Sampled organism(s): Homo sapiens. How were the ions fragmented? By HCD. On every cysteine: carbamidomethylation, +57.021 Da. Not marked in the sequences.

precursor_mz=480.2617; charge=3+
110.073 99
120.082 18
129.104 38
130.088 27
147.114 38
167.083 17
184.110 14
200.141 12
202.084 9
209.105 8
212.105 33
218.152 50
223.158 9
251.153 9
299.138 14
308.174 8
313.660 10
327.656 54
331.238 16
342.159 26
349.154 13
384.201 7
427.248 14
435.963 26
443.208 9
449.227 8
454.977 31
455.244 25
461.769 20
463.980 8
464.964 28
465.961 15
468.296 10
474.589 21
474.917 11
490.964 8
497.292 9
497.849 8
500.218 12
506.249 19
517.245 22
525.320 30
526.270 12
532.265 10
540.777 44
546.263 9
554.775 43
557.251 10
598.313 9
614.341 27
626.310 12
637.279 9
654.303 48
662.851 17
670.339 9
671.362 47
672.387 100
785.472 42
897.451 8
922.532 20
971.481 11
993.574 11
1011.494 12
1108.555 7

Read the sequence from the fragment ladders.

From precursor m/z 480.2617 and charge 3+, the neutral mass comes to 1437.763 Da.

Reading from the C-terminal end, the y series starts at water plus a proton (19.018):
y1 147.114: +128.096 = K
y2 218.152: +71.038 = A
y3 331.238: +113.086 = L/I
y4 468.296: +137.058 = H
y5 525.320: +57.024 = G
y6 672.387: +147.067 = F
y7 785.472: +113.085 = L/I
y8 922.532: +137.060 = H
y9 993.574: +71.042 = A
From the last y ion up to MH+: 445.20 = a stretch of undetermined residues

b series (read from the N-terminus; start 1.007, a proton):
b2 212.105: +211.098 = maybe N + P; order not shown
b3 299.138: +87.033 = S
b5 517.245: +218.107 = maybe A + F; order not shown
b6 654.303: +137.058 = H
b? 971.481: +317.178 = a stretch of undetermined residues

Across the two ladders, b 299.138 to the complement of y 993.574: 147.07 = F

Together the steps give {211.098}SFAHLFGHLAK, with each open stretch written as its mass. Each L may be isoleucine.

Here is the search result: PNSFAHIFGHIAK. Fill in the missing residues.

The gap of 211.098 is PN, calculated 211.096.
The peptide's calculated mass is 1437.752 Da.

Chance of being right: 0.99
Ions assigned: 147.114 -> y1; 218.152 -> y2; 331.238 -> y3; 468.296 -> y4; 525.320 -> y5; 672.387 -> y6; 785.472 -> y7; 922.532 -> y8; 461.769 -> y8++; 993.574 -> y9; 497.292 -> y9++; 614.341 -> y11++; 671.362 -> y12++; 212.105 -> b2; 299.138 -> b3; 517.245 -> b5; 654.303 -> b6; 327.656 -> b6++; 384.201 -> b7++; 971.481 -> b9; 554.775 -> b10++; 129.104 -> y1-H2O; 130.088 -> y1-NH3; 200.141 -> y2-H2O; 662.851 -> y12-NH3++; 500.218 -> b5-NH3; 637.279 -> b6-NH3; 546.263 -> b10-NH3++; 184.110 -> a2; 626.310 -> a6; 474.589 -> parent-NH3+++; 202.084 -> int(NS); 209.105 -> int(AH); 223.158 -> int(HI-CO); 251.153 -> int(HI); 308.174 -> int(GHI); 342.159 -> int(FGH); 349.154 -> int(NSF); 443.208 -> int(SFAH); 455.244 -> int(HIFG); 110.073 -> imm H; 120.082 -> imm F